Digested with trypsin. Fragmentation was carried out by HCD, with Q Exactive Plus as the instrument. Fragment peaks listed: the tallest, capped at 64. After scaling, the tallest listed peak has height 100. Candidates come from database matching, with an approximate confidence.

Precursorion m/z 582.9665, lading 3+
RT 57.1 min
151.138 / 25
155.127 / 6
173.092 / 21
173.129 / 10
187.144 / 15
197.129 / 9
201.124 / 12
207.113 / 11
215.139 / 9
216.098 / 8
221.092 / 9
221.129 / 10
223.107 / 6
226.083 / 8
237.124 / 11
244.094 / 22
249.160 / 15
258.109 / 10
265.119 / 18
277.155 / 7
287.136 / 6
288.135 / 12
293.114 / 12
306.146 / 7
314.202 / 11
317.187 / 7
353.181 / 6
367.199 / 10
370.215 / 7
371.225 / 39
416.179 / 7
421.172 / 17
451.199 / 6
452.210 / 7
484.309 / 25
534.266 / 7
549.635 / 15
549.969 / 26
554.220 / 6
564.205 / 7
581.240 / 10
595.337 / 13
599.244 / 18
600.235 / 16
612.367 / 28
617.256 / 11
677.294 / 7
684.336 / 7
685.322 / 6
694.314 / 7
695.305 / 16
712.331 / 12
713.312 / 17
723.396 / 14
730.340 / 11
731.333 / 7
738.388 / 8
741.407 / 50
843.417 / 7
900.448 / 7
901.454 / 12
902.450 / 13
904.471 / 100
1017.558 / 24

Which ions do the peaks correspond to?
151.138 is y_1 +K(+4.03), 314.202 is y_2 +Y, 371.225 is y_3 +G, 484.309 is y_4 +L, 612.367 is y_5 +Q, 741.407 is y_6 +E, 904.471 is y_7 +Y, 1017.558 is y_8 +L, 173.092 is b_2 +TA, 287.136 is b_3 +N, 416.179 is b_4 +E, 617.256 is b_7 +GGS, 730.340 is b_8 +L, 843.417 is b_9 +L, 595.337 is y_5-NH3, 723.396 is y_6-H2O, 599.244 is b_7-H2O, 600.235 is b_7-NH3, 712.331 is b_8-H2O, 713.312 is b_8-NH3, 173.129 is internal SL-CO, 201.124 is internal SL, 216.098 is internal NE-CO, 221.092 is internal GY, 226.083 is internal NE-H2O, 244.094 is internal NE, 249.160 is internal LY-CO, 258.109 is internal EQ, 265.119 is internal YE-CO, 277.155 is internal LY, 293.114 is internal YE, 421.172 is internal YEQ

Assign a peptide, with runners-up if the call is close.
TANEGGSLLYEQLGYK(+4.03) (very strong)

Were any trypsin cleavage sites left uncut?
No site was missed.